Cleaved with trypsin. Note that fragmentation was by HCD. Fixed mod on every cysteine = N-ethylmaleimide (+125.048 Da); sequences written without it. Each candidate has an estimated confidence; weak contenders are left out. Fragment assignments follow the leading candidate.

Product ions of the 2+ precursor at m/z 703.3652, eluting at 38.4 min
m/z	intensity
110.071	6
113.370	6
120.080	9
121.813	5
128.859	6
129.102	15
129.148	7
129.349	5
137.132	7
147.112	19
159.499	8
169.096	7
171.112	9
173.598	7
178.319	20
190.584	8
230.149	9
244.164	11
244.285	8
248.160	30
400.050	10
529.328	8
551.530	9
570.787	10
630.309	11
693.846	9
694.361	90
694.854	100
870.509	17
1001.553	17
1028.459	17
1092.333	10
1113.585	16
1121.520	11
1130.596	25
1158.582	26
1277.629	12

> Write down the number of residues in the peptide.
Residue count: 12.

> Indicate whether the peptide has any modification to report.
None to report.

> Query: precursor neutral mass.
Computed: 1404.716 Da. Method: (m/z − 1.00728) × 2.

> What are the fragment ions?
imm. F = 120.080 | y1-H2O = 129.102 | y1 = 147.112 | internal-PA = 169.096 | y2-H2O = 230.149 | y2 = 248.160 | y5 = 529.328 | b10-H2O 2+ = 570.787 | b11 2+ = 630.309 | p-H2O 2+ = 694.361 | p-NH3 2+ = 694.854 | y8 = 870.509 | y9 = 1001.553 | b9-NH3 = 1028.459 | y10-NH3 = 1113.585 | y10 = 1130.596 | b10 = 1158.582

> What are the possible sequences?
- QFEMGRQPALTK (99%)

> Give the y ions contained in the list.
y1, y2, y5, y8, y9 and y10.

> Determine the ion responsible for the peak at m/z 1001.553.
The peak at m/z 1001.553 is assigned to y9, which represents the last 9 residues (MGRQPALTK), charge 1+.